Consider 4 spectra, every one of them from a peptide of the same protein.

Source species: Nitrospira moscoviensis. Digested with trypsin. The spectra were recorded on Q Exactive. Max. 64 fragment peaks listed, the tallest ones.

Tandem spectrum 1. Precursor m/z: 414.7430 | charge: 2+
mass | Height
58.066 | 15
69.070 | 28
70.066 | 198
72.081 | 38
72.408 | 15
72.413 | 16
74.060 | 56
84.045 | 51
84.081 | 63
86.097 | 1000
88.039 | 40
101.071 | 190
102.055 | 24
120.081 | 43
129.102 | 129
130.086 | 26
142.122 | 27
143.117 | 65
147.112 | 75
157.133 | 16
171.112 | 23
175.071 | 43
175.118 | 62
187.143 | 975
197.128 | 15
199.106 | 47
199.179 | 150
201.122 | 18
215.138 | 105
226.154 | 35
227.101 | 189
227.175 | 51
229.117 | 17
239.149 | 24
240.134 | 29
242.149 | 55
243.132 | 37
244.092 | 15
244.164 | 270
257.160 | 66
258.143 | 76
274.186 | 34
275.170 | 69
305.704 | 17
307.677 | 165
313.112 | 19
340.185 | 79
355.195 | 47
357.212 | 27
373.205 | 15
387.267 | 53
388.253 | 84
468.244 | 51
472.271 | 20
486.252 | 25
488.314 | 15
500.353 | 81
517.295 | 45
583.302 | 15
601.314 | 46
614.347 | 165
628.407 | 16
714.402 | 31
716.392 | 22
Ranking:
* TLPEIQK | 0.98
Explained peaks: 147.112: y1, 275.170: y2, 388.253: y3, 517.295: y4, 614.347: y5, 307.677: y5(2+), 215.138: b2, 129.102: y1-H2O, 130.086: y1-NH3, 257.160: y2-H2O, 258.143: y2-NH3, 197.128: b2-H2O, 74.060: a1, 187.143: a2, 199.106: int. PE-CO, 227.101: int. PE, 242.149: int. IQ, 243.132: int. EI, 340.185: int. LPE, 468.244: int. PEIQ, 70.066: imm. P, 84.045: imm. E-H2O, 84.081: imm. K-NH3, 86.097: imm. L/I, 101.071: imm. Q, 102.055: imm. E

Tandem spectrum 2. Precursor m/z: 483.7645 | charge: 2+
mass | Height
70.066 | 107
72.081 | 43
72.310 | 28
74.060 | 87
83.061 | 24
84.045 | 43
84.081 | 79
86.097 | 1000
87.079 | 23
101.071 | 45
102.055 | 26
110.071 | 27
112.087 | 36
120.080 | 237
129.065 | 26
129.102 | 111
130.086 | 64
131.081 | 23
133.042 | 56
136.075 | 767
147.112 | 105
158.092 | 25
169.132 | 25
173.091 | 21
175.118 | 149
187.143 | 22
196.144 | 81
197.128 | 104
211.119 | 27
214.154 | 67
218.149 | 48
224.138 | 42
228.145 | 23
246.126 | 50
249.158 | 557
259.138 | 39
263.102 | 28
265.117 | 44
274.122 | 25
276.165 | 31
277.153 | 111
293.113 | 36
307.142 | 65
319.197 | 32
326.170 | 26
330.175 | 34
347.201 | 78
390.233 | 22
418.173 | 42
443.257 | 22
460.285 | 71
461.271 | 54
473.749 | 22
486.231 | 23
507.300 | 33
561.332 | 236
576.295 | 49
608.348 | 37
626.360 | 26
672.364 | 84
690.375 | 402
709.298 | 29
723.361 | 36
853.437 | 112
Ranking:
* LYETLATR | 0.99
Explained peaks: 175.118: y1, 276.165: y2, 347.201: y3, 460.285: y4, 561.332: y5, 690.375: y6, 853.437: y7, 277.153: b2, 158.092: y1-NH3, 259.138: y2-NH3, 330.175: y3-NH3, 443.257: y4-NH3, 672.364: y6-H2O, 249.158: a2, 173.091: int. AT, 265.117: int. YE-CO, 293.113: int. YE, 74.060: imm. T, 84.045: imm. E-H2O, 86.097: imm. L/I, 102.055: imm. E, 112.087: imm. R-NH3, 136.075: imm. Y

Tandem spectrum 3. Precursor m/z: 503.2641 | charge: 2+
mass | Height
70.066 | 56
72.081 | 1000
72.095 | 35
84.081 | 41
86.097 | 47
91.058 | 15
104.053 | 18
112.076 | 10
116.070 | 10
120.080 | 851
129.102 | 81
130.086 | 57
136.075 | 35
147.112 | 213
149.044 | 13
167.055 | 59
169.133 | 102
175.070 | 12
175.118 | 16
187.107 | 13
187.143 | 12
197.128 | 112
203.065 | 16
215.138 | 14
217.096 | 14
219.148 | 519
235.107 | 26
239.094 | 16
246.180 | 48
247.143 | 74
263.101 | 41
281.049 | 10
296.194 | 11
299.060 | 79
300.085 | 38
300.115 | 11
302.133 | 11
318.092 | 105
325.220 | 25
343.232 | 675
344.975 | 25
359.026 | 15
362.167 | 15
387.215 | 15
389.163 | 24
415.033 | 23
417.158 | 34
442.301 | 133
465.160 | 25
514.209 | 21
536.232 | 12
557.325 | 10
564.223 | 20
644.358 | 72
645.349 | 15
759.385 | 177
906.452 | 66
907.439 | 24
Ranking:
* VFDSDVPVK | 0.99
Explained peaks: 147.112: y1, 246.180: y2, 343.232: y3, 442.301: y4, 557.325: y5, 644.358: y6, 759.385: y7, 906.452: y8, 247.143: b2, 362.167: b3, 564.223: b5, 129.102: y1-H2O, 130.086: y1-NH3, 325.220: y3-H2O, 219.148: a2, 536.232: a5, 169.133: int. VP-CO, 175.070: int. DS-CO, 197.128: int. VP, 203.065: int. DS, 235.107: int. FD-CO, 263.101: int. FD, 296.194: int. VPV, 302.133: int. SDV, 318.092: int. DSD, 417.158: int. DSDV, 465.160: int. FDSD, 70.066: imm. P, 72.081: imm. V, 84.081: imm. K-NH3, 120.080: imm. F

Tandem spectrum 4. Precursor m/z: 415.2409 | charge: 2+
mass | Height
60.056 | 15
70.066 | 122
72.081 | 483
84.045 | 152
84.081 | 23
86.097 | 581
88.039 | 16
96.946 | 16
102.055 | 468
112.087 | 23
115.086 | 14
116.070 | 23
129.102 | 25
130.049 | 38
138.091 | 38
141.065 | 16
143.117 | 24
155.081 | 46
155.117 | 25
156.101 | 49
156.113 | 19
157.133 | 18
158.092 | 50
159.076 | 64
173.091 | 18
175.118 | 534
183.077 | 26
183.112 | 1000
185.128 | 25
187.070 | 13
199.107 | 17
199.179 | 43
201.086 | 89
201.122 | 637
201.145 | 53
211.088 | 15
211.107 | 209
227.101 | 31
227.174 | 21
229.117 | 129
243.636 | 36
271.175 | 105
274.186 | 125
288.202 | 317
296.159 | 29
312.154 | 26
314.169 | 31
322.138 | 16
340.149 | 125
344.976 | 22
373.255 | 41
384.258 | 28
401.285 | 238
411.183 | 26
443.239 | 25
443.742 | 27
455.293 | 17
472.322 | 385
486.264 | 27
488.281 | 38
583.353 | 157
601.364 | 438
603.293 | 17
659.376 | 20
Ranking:
* EVEALLR | 0.99
Explained peaks: 175.118: y1, 288.202: y2, 401.285: y3, 472.322: y4, 601.364: y5, 229.117: b2, 158.092: y1-NH3, 271.175: y2-NH3, 384.258: y3-NH3, 455.293: y4-NH3, 583.353: y5-H2O, 211.107: b2-H2O, 340.149: b3-H2O, 411.183: b4-H2O, 102.055: a1, 201.122: a2, 157.133: int. AL-CO, 173.091: int. EA-CO, 183.077: int. EA-H2O, 185.128: int. AL, 199.179: int. LL-CO, 201.086: int. EA, 227.174: int. LL, 296.159: int. EAL-H2O, 314.169: int. EAL, 72.081: imm. V, 84.045: imm. E-H2O, 86.097: imm. L/I, 112.087: imm. R-NH3

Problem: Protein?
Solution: UDP-glucose 4-epimerase (capD, A0A0K2GG11).

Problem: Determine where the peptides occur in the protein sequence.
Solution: VFDSDVPVK (244-252), LYETLATR (262-269), EVEALLR (322-328), TLPEIQK (329-335).

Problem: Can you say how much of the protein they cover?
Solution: They cover 9% of the protein, 31 of its 341 residues.